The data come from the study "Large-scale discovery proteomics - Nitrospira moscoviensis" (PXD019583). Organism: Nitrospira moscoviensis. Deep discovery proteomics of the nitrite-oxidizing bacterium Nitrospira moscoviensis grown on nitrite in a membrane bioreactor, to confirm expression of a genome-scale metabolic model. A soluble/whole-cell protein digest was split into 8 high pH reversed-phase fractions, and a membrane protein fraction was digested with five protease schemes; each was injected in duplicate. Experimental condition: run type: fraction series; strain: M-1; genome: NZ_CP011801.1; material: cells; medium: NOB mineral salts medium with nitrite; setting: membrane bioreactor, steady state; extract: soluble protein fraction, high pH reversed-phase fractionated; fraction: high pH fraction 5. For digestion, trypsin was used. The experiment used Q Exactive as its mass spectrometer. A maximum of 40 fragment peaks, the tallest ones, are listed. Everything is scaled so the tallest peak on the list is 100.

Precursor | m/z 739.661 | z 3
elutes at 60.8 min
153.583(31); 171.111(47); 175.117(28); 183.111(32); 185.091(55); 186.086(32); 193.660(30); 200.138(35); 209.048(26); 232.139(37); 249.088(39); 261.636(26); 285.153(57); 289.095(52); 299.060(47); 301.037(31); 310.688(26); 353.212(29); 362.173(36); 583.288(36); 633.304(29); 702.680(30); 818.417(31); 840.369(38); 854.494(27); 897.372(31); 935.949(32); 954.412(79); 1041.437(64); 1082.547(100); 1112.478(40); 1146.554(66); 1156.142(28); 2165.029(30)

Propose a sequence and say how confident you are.
TM[+15.9949]LVDQIC[+57.0215]QASGGPC[+57.0215]TYSGR, probability 99%

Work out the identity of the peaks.
- 175.117: y1
- 185.091: b2-64
- 232.139: y2
- 249.088: b2
- 362.173: b3
- 583.288: y5
- 840.369: y7
- 897.372: y8
- 954.412: y9
- 1041.437: y10
- 1112.478: y11

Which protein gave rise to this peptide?
Hemoglobin-like protein HbN (Modular protein) (Modular protein) (NITMOv2_4131, A0A0K2GHS1), residues 78 to 97.